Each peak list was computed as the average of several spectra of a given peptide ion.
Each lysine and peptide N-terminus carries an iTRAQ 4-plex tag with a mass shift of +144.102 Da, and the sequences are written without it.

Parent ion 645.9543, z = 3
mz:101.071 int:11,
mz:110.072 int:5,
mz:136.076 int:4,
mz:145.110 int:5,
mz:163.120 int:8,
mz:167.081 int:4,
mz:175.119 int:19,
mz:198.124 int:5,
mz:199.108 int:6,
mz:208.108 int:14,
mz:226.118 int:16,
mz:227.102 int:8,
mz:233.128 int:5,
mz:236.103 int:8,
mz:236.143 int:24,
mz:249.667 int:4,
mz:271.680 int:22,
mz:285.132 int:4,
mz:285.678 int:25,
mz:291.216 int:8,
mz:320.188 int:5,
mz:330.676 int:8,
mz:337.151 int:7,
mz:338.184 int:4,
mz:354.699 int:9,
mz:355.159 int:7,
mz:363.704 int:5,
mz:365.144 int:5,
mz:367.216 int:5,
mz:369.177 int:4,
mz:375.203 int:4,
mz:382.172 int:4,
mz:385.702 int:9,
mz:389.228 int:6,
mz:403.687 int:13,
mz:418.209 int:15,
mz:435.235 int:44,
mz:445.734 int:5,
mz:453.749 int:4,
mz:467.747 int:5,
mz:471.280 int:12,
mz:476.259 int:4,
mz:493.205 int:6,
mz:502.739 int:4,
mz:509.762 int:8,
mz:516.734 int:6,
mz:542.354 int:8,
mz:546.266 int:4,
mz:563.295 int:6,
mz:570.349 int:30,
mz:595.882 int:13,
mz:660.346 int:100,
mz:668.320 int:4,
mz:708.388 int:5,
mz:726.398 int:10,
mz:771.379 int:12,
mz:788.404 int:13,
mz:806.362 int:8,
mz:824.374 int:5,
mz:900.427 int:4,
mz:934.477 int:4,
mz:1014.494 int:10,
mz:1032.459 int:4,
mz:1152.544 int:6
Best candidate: RTS[Phospho]VS[Phospho]SPEQPQPYR (55%) or RTS[Phospho]VSS[Phospho]PEQPQPYR (20%) or RT[Phospho]SVS[Phospho]SPEQPQPYR (15%) or RT[Phospho]SVSS[Phospho]PEQPQPYR (5%)
Too few site-determining ions to place the modification firmly.
Source protein: DENN domain-containing protein 1A (Dennd1a, Q8K382) | Position in protein: 518-531
Matched peaks (top candidate):
- 660.35: y5
- 435.24: y3
- 570.35: b4-H3PO4
- 285.68: b4-H3PO4 2+
- 236.14: b3-H3PO4 2+
- 175.12: y1
- 226.12: int(QP)
- 418.21: y3-NH3
- 788.40: y6
- 471.28: b3-H3PO4
- 771.38: y6-NH3
- 101.07: immonium Q
- 1014.49: y8
- 330.68: y5 2+
- 227.10: int(PE)
- 355.16: int(PEQ)
- 337.15: int(PEQ-H2O)
- 199.11: int(PE-CO)
- 563.30: y4
- 198.12: int(QP-CO)
- 824.37: b6-H3PO4
- 145.11: cleaved tag
- 136.08: immonium Y
- 546.27: y4-NH3
- 668.32: b4
- 369.18: b5-H3PO4 2+
- 285.13: b3 2+
- 900.43: y7-NH3
- 338.18: y2

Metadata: The sample material stems from Mus musculus. Fragmentation was done with HCD.